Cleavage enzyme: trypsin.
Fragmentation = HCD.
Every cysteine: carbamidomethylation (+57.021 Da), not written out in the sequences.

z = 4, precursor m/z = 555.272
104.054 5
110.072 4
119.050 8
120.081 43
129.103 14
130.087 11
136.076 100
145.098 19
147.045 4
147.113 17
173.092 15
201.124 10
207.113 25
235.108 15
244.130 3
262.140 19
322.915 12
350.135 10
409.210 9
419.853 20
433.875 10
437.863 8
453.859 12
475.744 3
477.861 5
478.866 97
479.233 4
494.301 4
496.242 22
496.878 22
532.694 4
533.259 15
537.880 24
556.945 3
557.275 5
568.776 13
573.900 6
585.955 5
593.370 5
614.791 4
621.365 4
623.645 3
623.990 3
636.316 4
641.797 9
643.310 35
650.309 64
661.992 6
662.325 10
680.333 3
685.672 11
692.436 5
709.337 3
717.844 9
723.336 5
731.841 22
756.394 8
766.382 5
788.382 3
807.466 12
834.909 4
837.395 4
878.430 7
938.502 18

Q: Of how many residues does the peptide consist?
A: Number of residues: 18.

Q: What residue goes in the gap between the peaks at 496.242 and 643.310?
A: Spacing 147.068 -> phenylalanine (F), residue mass 147.068.

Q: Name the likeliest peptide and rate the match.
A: YADLSHNRLNDYIFSFDK
Estimated probability: 99%

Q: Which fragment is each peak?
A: 110.072 H immonium | 120.081 F immonium | 129.103 y1-H2O | 130.087 y1-NH3 | 136.076 Y immonium | 147.113 y1 | 201.124 internal-LS | 207.113 a2 | 235.108 b2 | 244.130 y2-H2O | 262.140 y2 | 350.135 b3 | 409.210 y3 | 433.875 b11+++ | 479.233 b8++ | 496.242 y4 | 556.945 y13+++ | 557.275 y13+++ isotope | 585.955 y14+++ | 623.645 y15+++ | 641.797 b11-NH3++ | 643.310 y5 | 650.309 b11++ | 661.992 y16+++ | 662.325 y16+++ isotope | 685.672 y17+++ | 731.841 b12++ | 756.394 y6 | 766.382 y12++ | 788.382 b13++ | 834.909 y13++ | 878.430 y14++

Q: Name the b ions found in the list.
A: b2, b3, b8, b11, b12 and b13.

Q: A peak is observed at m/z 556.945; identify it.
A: Ion: y13+++. m/z: 556.945. Corresponds to the last 13 residues (HNRLNDYIFSFDK), charge 3+.